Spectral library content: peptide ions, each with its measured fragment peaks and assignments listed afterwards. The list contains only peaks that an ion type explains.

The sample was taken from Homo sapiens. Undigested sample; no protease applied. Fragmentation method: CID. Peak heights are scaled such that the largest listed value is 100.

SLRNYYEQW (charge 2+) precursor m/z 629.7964
    Masse 205.097, Int. 19.1 [y1]
    Masse 315.144, Int. 16.4 [y2-H2O]
    Masse 316.129, Int. 6.8 [y2-NH3]
    Masse 333.155, Int. 7.9 [y2]
    Masse 462.196, Int. 5.2 [y3]
    Masse 471.265, Int. 4.8 [b4]
    Masse 527.750, Int. 24.1 [b8++]
    Masse 634.328, Int. 6.0 [b5]
    Masse 797.392, Int. 49.7 [b6]
    Masse 902.372, Int. 8.3 [y6]
    Masse 926.435, Int. 42.5 [b7]
    Masse 1054.493, Int. 100.0 [b8]
Probability: 99%

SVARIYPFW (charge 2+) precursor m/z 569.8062
    Masse 205.097, Int. 5.6 [y1]
    Masse 449.217, Int. 81.3 [y3]
    Masse 527.328, Int. 6.0 [b5]
    Masse 612.280, Int. 4.8 [y4]
    Masse 690.392, Int. 100.0 [b6]
    Masse 787.445, Int. 3.7 [b7]
    Masse 934.514, Int. 55.6 [b8]
    Masse 952.504, Int. 4.8 [y7]
Probability: 99%

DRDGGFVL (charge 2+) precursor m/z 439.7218
    Masse 132.102, Int. 11.5 [y1]
    Masse 231.170, Int. 10.2 [y2]
    Masse 272.135, Int. 1.0 [b2]
    Masse 361.187, Int. 1.0 [internal-GGFV]
    Masse 365.169, Int. 7.3 [b7-H2O++]
    Masse 373.203, Int. 8.9 [y7-H2O++]
    Masse 374.174, Int. 46.5 [b7++]
    Masse 501.207, Int. 1.1 [b5]
    Masse 607.306, Int. 1.2 [y6]
    Masse 648.274, Int. 24.2 [b6]
    Masse 745.401, Int. 8.3 [y7-H2O]
    Masse 747.341, Int. 100.0 [b7]
Probability: 99%